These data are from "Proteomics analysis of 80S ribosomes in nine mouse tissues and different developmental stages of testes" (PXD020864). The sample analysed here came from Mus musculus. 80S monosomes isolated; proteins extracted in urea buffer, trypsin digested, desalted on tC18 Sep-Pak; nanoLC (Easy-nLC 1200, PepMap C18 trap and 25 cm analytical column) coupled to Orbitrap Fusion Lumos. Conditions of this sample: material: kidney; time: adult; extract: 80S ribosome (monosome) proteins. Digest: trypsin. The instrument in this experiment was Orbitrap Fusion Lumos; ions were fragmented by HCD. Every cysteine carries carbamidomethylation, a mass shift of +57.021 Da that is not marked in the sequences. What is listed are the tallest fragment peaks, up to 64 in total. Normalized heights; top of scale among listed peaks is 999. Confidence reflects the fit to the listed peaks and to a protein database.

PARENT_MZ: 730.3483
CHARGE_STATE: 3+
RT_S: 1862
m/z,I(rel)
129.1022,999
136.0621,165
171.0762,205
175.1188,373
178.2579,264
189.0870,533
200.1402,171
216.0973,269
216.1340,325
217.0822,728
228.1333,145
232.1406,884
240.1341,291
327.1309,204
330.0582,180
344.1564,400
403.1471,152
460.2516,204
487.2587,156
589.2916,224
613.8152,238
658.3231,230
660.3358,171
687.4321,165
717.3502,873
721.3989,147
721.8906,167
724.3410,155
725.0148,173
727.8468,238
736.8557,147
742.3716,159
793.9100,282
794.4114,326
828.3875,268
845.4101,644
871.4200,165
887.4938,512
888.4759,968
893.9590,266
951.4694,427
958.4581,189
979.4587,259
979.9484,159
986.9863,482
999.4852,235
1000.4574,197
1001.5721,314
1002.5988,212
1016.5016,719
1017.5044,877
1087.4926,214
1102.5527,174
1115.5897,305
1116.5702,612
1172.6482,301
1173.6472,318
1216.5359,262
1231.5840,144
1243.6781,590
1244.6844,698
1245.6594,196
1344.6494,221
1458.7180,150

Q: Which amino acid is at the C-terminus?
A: Arginine, R.

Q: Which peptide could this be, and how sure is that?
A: SEADAEKNLEEKQGAEIDGR
Match probability: 0.99
Alternative assignments: nothing close

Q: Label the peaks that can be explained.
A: y1 at 175.12, a2 at 189.09, internal NL-CO at 200.14, b2 at 217.08, internal NL at 228.13, y2 at 232.14, b4 at 403.15, y4 at 460.25, y9(2+) at 487.26, y5 at 589.29, y18(3+) at 658.32, y6 at 660.34, y7 at 717.35, prec-H2O(3+) at 724.34, b13-H2O(2+) at 727.85, b13(2+) at 736.86, y14(2+) at 793.91, y14(2+) isotope at 794.41, y8-NH3 at 828.39, y8 at 845.41, y16(2+) at 893.96, y17(2+) at 951.47, b9 at 958.46, b18(2+) at 979.46, y18(2+) at 986.99, b10 at 1087.49, y10 at 1102.55, b11 at 1216.54, y11 at 1231.58, b12 at 1344.65, y13 at 1458.72